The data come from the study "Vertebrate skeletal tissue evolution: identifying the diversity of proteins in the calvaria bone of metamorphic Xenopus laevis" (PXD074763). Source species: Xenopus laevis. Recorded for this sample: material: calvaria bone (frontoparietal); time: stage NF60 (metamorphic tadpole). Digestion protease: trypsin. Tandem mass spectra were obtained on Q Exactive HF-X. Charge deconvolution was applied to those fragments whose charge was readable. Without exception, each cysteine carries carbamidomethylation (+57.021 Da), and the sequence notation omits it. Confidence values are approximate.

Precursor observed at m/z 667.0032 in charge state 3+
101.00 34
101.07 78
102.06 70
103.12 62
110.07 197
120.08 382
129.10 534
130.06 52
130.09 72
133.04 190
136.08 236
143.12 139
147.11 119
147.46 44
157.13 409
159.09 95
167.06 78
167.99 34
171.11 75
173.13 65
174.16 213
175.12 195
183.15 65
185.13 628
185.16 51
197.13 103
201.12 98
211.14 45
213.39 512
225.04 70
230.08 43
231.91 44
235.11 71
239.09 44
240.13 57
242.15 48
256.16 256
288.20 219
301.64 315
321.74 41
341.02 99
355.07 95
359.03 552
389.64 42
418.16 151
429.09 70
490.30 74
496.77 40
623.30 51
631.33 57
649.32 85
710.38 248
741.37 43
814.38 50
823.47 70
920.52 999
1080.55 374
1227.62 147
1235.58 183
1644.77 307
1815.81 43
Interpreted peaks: 120.08 imm. F, 129.10 y1-H2O, 130.09 y1-NH3, 133.04 imm. C(cam), 136.08 imm. Y, 143.12 internal AV-CO, 147.11 y1, 157.13 a2, 171.11 internal AV, 183.15 internal PL-CO, 185.13 b2, 211.14 internal PL, 230.08 internal ND, 242.15 internal AAV, 256.16 b3, 418.16 internal STND, 490.30 y4, 710.38 y6, 823.47 y7, 920.52 y8, 1080.55 y9, 1227.62 y10, 1644.77 y14
First choice: IAAVSTNDFCPLGYNTKK [confident]
PTMs: only the fixed ones; Molecular formula: C88H139N23O28S; Bonds covered: 10 of 17; Stretches of unproven order: I1-A2, S5-D8, G13-Y14, N15-K17